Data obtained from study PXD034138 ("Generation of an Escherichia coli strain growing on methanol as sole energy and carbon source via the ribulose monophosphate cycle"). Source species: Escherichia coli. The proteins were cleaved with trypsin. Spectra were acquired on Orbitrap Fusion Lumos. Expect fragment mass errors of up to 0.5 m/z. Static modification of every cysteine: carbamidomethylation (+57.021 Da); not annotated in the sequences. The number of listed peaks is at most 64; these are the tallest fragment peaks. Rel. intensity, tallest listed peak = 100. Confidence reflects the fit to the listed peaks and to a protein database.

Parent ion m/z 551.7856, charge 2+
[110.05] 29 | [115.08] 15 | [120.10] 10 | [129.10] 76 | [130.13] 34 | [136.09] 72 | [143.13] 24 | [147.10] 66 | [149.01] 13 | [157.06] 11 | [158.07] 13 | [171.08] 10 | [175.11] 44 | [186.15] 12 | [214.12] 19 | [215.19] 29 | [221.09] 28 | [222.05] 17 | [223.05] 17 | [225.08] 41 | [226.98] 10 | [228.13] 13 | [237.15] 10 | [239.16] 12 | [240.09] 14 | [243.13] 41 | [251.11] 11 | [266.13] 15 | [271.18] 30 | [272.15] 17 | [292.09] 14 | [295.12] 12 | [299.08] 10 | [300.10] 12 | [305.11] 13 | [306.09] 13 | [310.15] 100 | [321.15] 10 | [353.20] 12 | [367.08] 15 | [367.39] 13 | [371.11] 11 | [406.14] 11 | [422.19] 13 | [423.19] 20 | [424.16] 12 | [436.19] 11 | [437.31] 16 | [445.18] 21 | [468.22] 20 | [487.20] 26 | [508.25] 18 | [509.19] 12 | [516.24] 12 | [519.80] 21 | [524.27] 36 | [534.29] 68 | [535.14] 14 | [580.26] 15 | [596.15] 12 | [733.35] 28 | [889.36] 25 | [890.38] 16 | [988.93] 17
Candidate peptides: {"(carb)-AVGVHQSAYK": "more likely than not"}
Observed mass: 1101.557 Da
Matched peaks:
y1 +K: 147.10
y2 +Y: 310.15
y4 +SA: 468.22
y5 +Q: 596.15
y6 +H: 733.35
y6^2+: 367.39
y8 +GV: 889.36
y8^2+: 445.18
b1 +(carb)-A: 115.08
b2 +V: 214.12
b3 +G: 271.18
y1-H2O: 129.10
a2: 186.15
a3: 243.13
imm. H: 110.05
imm. Y: 136.09
y8 M+1: 890.38